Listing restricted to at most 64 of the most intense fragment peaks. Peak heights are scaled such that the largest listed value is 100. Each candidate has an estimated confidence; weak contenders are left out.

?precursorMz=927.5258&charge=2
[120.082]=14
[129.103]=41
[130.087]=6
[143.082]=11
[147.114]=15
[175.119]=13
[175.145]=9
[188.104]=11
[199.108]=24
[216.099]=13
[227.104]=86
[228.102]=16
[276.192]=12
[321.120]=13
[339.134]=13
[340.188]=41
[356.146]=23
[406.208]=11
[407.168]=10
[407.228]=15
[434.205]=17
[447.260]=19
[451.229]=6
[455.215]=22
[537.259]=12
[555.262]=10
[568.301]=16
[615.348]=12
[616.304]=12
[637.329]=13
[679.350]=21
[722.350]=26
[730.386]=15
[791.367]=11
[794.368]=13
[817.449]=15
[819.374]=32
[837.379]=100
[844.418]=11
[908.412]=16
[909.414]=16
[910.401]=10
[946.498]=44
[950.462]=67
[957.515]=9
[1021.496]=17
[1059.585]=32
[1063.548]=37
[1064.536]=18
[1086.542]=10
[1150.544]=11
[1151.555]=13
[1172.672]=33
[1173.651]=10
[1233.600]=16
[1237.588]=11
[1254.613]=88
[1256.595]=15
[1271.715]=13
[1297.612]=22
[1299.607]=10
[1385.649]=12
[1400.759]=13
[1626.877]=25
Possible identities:
- VKPEEVLIESTGVIGQR: probable
PTMs: none | Matched intensity: 14% | Bond coverage: 8 of 16 | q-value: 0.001
Ions assigned: y1 +R (175.119); y8 (817.449); y9 +E (946.498); y10 +I (1059.585); y11 +L (1172.672); y12 +V (1271.715); y13 +E (1400.759); y15 +PE (1626.877)

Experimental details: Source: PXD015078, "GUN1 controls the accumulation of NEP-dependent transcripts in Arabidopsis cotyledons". organism=Arabidopsis thaliana. Sample conditions: strain: Col-0; genotype: wild type; material: seedlings (cotyledons); treatment: lincomycin; time: 6 days after sowing; extract: soluble protein fraction. Digestion enzyme: trypsin. Acquisition instrument: Q Exactive.